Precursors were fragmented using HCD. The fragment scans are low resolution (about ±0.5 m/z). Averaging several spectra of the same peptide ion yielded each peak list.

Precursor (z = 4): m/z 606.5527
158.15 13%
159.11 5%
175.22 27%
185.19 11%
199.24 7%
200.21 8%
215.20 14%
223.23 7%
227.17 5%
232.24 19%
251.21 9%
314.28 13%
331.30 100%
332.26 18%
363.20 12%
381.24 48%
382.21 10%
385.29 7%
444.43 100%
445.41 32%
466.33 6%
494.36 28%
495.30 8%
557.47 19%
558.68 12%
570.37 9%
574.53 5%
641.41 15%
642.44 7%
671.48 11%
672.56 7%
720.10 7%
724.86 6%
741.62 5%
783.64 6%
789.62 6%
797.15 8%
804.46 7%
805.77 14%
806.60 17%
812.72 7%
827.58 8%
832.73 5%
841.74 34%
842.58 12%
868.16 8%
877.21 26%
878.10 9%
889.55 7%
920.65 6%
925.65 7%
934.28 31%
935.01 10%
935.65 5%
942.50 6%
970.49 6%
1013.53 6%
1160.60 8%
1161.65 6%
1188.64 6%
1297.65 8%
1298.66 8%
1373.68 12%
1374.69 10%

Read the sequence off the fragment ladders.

Given a precursor m/z of 606.5527 and a charge of 4+, the neutral mass equals 2422.182 Da.

Reading from the C-terminal end, the y series starts at water plus a proton (19.018):
y1 175.22: +156.20 = R
y2 232.24: +57.02 = G
y3 331.30: +99.06 = V
y4 444.43: +113.13 = L/I
y5 557.47: +113.04 = L/I
y6 671.48: +114.01 = N
Intact peptide (MH+) less the final y ion: 1751.71 = a stretch of undetermined residues

b ladder, read from the N-terminal end, beginning with a proton (1.007):
b? 381.24: +380.23 = a stretch of undetermined residues
b? 494.36: +113.12 = L/I
b? 641.41: +147.05 = F
b? 827.58: +186.17 = W
b? 942.50: +114.92 = D
b? 1013.53: +71.03 = A
b? 1160.60: +147.07 = F
b? 1297.65: +137.05 = H

From b 1297.65, y 671.48 and the neutral mass: 455.07 = a stretch of undetermined residues

That gives [380.23]LFWDAFH[455.07]NLLVGR; these steps do not settle the rest. Each L may be isoleucine.

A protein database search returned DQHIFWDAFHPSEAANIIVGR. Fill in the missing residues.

- DQH: calculated 380.144, observed 380.23
- PSEAA: calculated 455.202, observed 455.07
Peptide mass: 2422.182 Da (calculated).

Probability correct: 99%
What each peak is:
y4 444.43
y3 331.30
b3 381.24
b14++ 841.74
y4 isotope 445.41
b16++ 934.28
b4 494.36
y1 175.22
b15++ 877.21
y2 232.24
y5 557.47
b5 641.41
b13++ 805.77
y2-NH3 215.20
y1-NH3 158.15
y3-NH3 314.28
b3-H2O 363.20
y6 671.48
b3 isotope 382.21
b4 isotope 495.30
b10 1297.65
b10 isotope 1298.66
b6 827.58
b9 1160.60
b15-H2O++ 868.16
b5 isotope 642.44
b9 isotope 1161.65
a4 466.33
b7 942.50
b8 1013.53
b2-NH3 227.17